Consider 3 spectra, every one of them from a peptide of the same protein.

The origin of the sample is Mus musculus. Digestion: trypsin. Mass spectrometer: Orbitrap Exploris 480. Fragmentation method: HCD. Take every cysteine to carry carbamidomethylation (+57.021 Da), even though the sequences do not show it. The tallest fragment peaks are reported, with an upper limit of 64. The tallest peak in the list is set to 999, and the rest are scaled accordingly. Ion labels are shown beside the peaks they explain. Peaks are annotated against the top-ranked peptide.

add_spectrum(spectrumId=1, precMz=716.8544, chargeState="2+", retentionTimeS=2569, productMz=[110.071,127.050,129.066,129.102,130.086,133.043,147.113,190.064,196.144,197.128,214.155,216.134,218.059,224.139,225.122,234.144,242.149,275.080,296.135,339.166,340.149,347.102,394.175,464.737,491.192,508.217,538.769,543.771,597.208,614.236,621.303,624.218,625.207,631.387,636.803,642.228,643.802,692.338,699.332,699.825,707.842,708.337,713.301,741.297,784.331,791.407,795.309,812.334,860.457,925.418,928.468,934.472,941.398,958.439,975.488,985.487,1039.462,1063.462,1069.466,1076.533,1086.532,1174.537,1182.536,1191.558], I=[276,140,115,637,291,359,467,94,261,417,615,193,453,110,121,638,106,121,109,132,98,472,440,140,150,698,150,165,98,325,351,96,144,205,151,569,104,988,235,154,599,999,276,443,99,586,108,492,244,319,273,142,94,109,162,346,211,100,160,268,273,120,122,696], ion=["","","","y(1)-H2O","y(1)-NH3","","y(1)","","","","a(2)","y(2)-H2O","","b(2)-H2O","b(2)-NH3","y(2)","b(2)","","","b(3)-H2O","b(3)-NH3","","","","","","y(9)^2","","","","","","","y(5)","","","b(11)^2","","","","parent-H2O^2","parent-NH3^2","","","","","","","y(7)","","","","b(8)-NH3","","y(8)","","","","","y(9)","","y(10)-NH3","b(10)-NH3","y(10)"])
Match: QIDTDNDRQLSK
Posterior probability: 99%
Further peaks fit a co-eluting peptide: CGETGHVAINCSK [z=2] - 218.059: b(2), 347.102: b(3), 394.175: y(3), 508.217: y(4), 621.303: y(5), 642.228: b(6), 692.338: y(6), 741.297: b(7), 791.407: y(7), 812.334: b(8), 925.418: b(9), 928.468: y(8), 985.487: y(9), 1039.462: b(10), 1086.532: y(10)

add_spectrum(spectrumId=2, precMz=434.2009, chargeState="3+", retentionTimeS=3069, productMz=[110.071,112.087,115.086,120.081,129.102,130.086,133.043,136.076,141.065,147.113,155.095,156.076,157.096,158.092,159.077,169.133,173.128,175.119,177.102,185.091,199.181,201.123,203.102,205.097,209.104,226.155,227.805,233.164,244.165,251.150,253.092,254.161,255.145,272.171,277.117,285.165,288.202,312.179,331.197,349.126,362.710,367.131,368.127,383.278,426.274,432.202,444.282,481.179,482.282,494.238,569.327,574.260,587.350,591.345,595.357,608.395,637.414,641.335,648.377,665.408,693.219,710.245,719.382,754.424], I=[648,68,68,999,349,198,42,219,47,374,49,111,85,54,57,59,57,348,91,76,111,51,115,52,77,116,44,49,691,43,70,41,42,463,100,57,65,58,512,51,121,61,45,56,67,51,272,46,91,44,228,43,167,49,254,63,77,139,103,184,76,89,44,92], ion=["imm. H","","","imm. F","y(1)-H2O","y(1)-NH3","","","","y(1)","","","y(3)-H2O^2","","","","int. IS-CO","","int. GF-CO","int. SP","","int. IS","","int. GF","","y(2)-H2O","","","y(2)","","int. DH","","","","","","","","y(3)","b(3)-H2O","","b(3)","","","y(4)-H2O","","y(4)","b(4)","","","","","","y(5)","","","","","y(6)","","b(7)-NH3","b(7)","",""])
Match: NDHNGDGFISPK
Posterior probability: 99%

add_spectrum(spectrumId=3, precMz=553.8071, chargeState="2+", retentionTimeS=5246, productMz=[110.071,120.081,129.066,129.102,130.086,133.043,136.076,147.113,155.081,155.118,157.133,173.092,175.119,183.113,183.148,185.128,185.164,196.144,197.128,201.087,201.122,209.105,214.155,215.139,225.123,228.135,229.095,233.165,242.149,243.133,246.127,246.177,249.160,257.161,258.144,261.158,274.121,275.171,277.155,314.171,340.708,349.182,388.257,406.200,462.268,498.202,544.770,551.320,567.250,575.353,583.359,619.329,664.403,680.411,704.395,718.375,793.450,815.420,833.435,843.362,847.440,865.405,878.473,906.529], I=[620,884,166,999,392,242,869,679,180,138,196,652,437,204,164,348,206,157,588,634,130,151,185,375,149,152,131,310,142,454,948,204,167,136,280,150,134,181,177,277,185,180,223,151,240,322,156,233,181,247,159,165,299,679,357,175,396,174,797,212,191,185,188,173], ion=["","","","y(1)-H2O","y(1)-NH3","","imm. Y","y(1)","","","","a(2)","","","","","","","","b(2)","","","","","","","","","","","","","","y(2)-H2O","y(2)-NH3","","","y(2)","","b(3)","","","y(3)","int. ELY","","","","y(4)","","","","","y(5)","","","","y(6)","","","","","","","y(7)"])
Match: AEIELYLQK
Posterior probability: 99%

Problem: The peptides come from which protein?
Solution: Peptidyl-prolyl cis-trans isomerase FKBP7 (Fkbp7, O54998).

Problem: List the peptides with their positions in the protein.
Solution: QIDTDNDRQLSK (152-163), AEIELYLQK (164-172), NDHNGDGFISPK (197-208).

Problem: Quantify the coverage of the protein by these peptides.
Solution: Of 218 residues, they cover 33 (15%).